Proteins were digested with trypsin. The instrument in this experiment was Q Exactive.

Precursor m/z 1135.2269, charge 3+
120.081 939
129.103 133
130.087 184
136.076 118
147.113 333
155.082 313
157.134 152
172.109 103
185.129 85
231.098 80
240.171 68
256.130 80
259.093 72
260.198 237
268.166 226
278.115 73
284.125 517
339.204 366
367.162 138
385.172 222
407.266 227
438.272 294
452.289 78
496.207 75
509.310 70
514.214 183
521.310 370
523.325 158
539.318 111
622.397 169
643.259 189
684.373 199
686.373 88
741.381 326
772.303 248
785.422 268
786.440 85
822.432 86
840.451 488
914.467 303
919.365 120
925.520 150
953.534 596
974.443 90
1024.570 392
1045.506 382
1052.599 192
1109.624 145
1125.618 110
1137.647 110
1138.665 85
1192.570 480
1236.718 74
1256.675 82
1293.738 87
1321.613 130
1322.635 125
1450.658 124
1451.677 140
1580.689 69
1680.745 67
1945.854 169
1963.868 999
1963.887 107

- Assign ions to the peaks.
  147.113 is y1 | 260.198 is y2 | 407.266 is y3 | 521.310 is y4 | 684.373 is y5 | 785.422 is y6 | 914.467 is y7 | 1045.506 is y8 | 1192.570 is y9 | 1321.613 is y10 | 1450.658 is y11 | 1680.745 is y13 | 1963.868 is y16 | 185.129 is b2 | 339.204 is b4 | 452.289 is b5 | 523.325 is b6 | 622.397 is b7 | 1024.570 is b11 | 1137.647 is b12 | 1236.718 is b13 | 1293.738 is b14 | 129.103 is y1-H2O | 130.087 is y1-NH3 | 1945.854 is y16-H2O | 157.134 is a2 | 155.082 is internal PG | 231.098 is internal ET | 259.093 is internal EE | 268.166 is internal LPG | 278.115 is internal YN | 284.125 is internal PGE | 385.172 is internal PGET | 438.272 is internal PGLAV | 514.214 is internal PGETE | 539.318 is internal PGLAVT | 643.259 is internal PGETEE | 120.081 is F immonium | 136.076 is Y immonium

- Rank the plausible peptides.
  ALPGLAVTSDVIVGFPGETEEEFMETYNFIK (confidence 99%)